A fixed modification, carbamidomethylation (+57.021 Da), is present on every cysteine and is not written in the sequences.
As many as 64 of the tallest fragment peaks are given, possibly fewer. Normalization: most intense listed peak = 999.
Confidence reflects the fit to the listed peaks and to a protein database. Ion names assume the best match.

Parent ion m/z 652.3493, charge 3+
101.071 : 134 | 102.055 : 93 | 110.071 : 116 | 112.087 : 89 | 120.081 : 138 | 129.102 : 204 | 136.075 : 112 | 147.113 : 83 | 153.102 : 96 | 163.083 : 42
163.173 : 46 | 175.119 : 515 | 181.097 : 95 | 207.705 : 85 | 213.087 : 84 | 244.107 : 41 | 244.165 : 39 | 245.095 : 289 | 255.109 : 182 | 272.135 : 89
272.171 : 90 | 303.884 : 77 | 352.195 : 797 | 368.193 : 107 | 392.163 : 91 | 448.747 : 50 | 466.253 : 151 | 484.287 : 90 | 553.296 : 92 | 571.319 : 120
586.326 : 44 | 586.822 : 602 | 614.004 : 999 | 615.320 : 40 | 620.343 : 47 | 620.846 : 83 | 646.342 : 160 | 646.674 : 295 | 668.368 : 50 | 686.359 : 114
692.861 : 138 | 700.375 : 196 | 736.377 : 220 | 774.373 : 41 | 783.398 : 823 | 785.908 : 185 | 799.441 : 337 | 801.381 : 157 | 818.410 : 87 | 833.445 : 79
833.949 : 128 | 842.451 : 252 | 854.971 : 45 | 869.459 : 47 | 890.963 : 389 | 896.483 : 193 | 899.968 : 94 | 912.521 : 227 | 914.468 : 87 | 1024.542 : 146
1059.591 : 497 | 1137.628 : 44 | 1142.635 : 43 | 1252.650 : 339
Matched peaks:
mz,ion
101.071,immonium Q
112.087,immonium R-NH3
175.119,y1+
213.087,internal PD
255.109,b2-NH3+
272.135,b2+
352.195,y6++
368.193,b3-NH3+
448.747,b8++
466.253,y8++
484.287,b4+
571.319,b5+
586.822,y10++
614.004,y16+++
615.320,y5-NH3+
646.342,prec-H2O+++
646.674,prec-NH3+++
668.368,b6+
686.359,y6-NH3+
692.861,y12++
736.377,y13++
783.398,b7+
785.908,y14++
801.381,y7-NH3+
818.410,y7+
833.445,b15++
833.949,b15++ isotope
842.451,y15++
890.963,b16++
896.483,b8+
914.468,y8-NH3+
1024.542,b9+
1137.628,b10+
1252.650,b11+
Best hit: DRLVSPDLQLDASVRDR, very high, 99%
Modified residues: none | Precursor mass error: +1.5 ppm | Cleavages seen: 13 of 16 | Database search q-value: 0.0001 | From protein: Titin (TTN, Q8WZ42) | Taxon: Homo sapiens | Precursor neutral mass: 1954.026 Da | Residues whose order the peaks leave open: A12-R15

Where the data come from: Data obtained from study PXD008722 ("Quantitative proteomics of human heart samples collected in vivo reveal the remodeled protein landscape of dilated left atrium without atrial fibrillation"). The sample was sourced from Homo sapiens. Recorded for this sample: material: right atrium biopsy; clinical group: mitral valve regurgitation; fraction: 8. Enzyme: trypsin. The spectra come from Q Exactive, and fragmentation was by HCD.